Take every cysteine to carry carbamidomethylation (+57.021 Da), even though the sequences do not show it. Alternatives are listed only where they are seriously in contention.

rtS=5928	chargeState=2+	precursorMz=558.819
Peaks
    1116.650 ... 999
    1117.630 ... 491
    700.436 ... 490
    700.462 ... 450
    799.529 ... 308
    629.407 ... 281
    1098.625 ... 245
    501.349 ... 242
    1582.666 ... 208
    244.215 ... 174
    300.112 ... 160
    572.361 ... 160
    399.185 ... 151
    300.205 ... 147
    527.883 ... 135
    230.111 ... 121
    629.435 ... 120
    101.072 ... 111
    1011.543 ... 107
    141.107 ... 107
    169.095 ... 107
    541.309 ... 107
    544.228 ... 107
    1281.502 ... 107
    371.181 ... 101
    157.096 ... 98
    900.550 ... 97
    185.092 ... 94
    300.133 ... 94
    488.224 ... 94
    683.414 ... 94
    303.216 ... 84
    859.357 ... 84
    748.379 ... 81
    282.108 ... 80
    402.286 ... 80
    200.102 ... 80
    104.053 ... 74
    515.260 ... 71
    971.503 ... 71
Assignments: 101.072: imm. Q, 300.112: b3-H2O, 303.216: y2, 399.185: b4-H2O, 402.286: y3, 488.224: b5, 501.349: y4, 629.407: y5, 683.414: y6-NH3, 700.436: y6, 799.529: y7, 900.550: y8
Best candidate: ESTVAQVVRK
Match probability: 99%
Next best: n/a
PTMs: none
Formula: C47H85N15O16
Intensity explained: 31%
Bond coverage: 7 of 9
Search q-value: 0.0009
Protein match: ATP synthase subunit alpha (atpA, P55987)
Protein's organism: Helicobacter pylori
Precursor neutral mass: 1115.623 Da

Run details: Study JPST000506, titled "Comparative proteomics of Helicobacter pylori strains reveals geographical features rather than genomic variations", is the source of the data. Proteins were subjected to digestion with trypsin.